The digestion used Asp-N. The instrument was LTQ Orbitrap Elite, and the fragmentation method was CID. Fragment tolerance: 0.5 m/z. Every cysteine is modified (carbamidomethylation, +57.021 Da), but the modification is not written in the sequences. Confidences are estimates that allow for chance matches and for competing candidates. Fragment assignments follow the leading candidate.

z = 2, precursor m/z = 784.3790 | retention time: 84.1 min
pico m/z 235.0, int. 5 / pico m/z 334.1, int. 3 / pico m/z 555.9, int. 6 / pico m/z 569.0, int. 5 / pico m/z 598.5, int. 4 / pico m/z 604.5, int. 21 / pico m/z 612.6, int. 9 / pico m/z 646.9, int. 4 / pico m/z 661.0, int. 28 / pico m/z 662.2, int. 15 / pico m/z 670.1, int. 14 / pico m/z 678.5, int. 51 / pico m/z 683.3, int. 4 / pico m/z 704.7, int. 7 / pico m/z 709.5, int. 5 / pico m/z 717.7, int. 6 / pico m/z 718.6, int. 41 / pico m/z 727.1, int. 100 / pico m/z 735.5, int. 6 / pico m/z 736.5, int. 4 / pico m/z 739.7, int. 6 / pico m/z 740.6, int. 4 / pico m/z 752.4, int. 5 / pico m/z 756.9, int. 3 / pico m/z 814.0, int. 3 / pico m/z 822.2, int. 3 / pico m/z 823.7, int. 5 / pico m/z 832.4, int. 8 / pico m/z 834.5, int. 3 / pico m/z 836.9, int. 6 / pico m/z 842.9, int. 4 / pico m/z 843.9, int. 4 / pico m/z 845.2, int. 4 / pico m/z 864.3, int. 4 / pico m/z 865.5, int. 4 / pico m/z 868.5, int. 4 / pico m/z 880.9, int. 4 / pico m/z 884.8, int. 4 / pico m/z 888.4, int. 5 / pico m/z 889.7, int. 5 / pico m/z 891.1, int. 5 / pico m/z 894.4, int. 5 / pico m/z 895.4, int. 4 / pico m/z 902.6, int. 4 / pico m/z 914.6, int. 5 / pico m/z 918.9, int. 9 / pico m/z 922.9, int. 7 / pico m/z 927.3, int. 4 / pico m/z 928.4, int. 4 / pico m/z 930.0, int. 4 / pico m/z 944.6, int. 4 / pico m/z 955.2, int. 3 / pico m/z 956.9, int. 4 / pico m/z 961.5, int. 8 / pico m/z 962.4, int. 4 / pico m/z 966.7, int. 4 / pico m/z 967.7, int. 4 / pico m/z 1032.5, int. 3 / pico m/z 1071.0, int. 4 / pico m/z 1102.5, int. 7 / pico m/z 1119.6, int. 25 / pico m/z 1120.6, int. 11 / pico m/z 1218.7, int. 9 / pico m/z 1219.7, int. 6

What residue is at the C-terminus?
Asparagine (N)

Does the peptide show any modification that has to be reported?
None to report.

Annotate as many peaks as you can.
| m/z | ion |
|---|---|
| 604.5 | y5 |
| 678.5 | y12++ |
| 718.6 | b13++ |
| 727.1 | y13++ |
| 832.4 | y7 |
| 865.5 | b8 |
| 944.6 | y8-NH3 |
| 961.5 | y8 |
| 962.4 | y8 iso1 |
| 1032.5 | y9 |
| 1102.5 | y10-NH3 |
| 1119.6 | y10 |
| 1120.6 | y10 iso1 |
| 1218.7 | y11 |
| 1219.7 | y11 iso1 |

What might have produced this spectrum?
DPHVSAEEVMRALN
Probability correct: 0.99

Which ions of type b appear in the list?
b8 and b13.

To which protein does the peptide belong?
Putative aryl-alcohol dehydrogenase C977.14c (SPAC977.14c, Q9P7U2), residues 159 to 172 (other genes whose proteins hold it: 1).

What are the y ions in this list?
y5, y7, y8, y9, y10, y11, y12 and y13.